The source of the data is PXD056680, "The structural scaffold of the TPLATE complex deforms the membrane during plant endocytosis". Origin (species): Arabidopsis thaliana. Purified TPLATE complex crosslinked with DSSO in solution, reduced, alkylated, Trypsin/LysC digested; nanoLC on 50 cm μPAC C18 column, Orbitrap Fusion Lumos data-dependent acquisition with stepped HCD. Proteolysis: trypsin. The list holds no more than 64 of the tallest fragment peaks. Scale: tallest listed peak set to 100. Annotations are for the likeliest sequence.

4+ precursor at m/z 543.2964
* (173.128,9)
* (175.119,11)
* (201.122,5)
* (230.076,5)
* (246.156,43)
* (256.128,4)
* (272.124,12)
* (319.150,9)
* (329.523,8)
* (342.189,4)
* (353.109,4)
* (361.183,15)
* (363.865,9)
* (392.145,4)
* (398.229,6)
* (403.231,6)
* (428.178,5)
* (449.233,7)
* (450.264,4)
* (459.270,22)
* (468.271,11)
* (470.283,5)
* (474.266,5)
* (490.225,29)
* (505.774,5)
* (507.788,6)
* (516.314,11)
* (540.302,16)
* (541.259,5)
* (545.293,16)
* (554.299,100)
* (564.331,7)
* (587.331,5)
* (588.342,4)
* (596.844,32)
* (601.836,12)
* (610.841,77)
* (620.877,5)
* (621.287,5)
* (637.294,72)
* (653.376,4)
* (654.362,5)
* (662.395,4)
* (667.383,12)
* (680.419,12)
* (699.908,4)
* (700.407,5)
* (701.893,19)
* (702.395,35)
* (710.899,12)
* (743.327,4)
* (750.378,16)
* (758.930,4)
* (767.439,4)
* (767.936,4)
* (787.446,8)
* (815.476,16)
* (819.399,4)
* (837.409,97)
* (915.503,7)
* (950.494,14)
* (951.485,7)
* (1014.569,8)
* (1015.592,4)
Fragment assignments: 173.128 (int(IS-CO)) | 175.119 (y1) | 201.122 (int(IS)) | 246.156 (y2) | 256.128 (int(PGT)) | 319.150 (y5(2+)) | 342.189 (b3) | 361.183 (y3) | 392.145 (int(FED)) | 428.178 (int(PGTD(+57.02))) | 459.270 (b9-H2O(2+)) | 468.271 (b9(2+)) | 470.283 (b4) | 474.266 (b13(3+)) | 490.225 (y4) | 541.259 (int(PGTD(+57.02)I)) | 545.293 (b10-H2O(2+)) | 554.299 (b10(2+)) | 601.836 (b11-H2O(2+)) | 610.841 (b11(2+)) | 637.294 (y5) | 667.383 (b12(2+)) | 680.419 (b6) | 701.893 (b13-H2O(2+)) | 710.899 (b13(2+)) | 750.378 (y6) | 758.930 (b14-NH3(2+)) | 767.439 (b14(2+)) | 767.936 (b14(2+) M+1) | 819.399 (y7-H2O) | 837.409 (y7) | 950.494 (y8)
First choice: RGQKPLPGTD(+57.02)IISLFEDAR
Confidence: very likely
Mods: carbamidomethylation on D10
Formula: C95H156N28O30
Theoretical neutral mass: 2169.1542 Da
Precursor mass error: +1.0 ppm
Backbone bonds with an ion: 13 of 18
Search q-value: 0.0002
Order taken from the database: R1-Q3, P5-L6, P7-T9